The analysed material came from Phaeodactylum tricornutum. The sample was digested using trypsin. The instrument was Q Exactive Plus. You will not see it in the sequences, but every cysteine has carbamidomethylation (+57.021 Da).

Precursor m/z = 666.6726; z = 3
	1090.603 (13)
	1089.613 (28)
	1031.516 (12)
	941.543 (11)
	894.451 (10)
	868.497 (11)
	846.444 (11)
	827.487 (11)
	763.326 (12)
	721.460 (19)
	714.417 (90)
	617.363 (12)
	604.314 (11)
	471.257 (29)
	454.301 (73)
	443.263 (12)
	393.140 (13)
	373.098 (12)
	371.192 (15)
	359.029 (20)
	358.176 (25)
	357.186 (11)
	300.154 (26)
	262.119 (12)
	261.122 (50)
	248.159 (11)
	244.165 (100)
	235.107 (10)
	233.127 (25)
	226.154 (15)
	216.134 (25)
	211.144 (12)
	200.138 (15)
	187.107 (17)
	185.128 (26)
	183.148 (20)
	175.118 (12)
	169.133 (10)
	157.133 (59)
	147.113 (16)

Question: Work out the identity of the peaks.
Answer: 147.113 (y1) | 244.165 (y2) | 454.301 (y4) | 617.363 (y5) | 714.417 (y6) | 941.543 (y8) | 185.128 (b2) | 300.154 (b3) | 371.192 (b4) | 763.326 (b7) | 226.154 (y2-18) | 157.133 (a2) | 183.148 (internal LP-28) | 211.144 (internal LP) | 233.127 (internal PY-28) | 235.107 (internal AY) | 261.122 (internal PY) | 262.119 (internal FN) | 358.176 (internal PYP) | 393.140 (internal YND) | 471.257 (internal LPYP)

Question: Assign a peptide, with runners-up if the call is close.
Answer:
1) ALDAYNDFFNLPYPLPK, 0.99

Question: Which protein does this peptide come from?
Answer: Aminopeptidase (PHATRDRAFT_29758, B7G824), residues 259 to 275.

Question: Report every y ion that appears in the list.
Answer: y1, y2, y4, y5, y6 and y8.

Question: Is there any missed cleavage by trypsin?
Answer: None.

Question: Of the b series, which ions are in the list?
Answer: b2, b3, b4 and b7.